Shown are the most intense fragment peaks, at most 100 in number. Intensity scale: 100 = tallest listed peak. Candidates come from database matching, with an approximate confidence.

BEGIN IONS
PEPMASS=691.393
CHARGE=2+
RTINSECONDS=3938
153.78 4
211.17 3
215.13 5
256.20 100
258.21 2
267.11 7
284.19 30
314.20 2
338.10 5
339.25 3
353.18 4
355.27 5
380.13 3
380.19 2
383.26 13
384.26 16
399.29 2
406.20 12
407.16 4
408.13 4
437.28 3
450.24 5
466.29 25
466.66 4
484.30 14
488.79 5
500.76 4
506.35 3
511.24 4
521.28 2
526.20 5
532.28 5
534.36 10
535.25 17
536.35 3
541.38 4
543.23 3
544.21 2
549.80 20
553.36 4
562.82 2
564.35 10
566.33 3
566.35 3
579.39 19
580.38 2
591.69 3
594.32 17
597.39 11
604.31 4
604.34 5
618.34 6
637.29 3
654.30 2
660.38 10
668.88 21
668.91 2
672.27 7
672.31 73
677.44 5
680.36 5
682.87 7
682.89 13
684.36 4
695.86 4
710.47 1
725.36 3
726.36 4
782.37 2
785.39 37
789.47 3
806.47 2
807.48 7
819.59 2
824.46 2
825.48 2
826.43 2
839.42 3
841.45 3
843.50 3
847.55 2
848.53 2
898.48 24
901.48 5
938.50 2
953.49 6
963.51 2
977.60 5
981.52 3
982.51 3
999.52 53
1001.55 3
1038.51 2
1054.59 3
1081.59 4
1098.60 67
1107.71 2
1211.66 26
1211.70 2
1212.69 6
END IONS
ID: [Carbamidomethyl]-ILVTLLHEMQK - highly likely, 85%
Mods: carbamidomethylation on the N-terminus
Elemental formula: C62H108N16O17S
Theoretical neutral mass: 1380.7799 Da
Matched intensity: 66%
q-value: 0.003
Peak annotations:
mz,ion
256.20,a2
267.11,int(HE)
284.19,b2
314.20,int(LVT)
355.27,a3
380.19,int(LHE)
383.26,b3
406.20,y3
466.29,b4-18
484.30,b4
488.79,b8^2
526.20,int(HEMQ)
535.25,y4
549.80,y9^2
579.39,b5-18
597.39,b5
618.34,b10^2
654.30,y5-18
672.31,y5
682.89,parent-17^2
710.47,b6
785.39,y6
847.55,b7
898.48,y7
981.52,y8-18
982.51,y8-17
999.52,y8
1098.60,y9
1211.66,y10

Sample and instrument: Enzyme used for proteolysis: trypsin.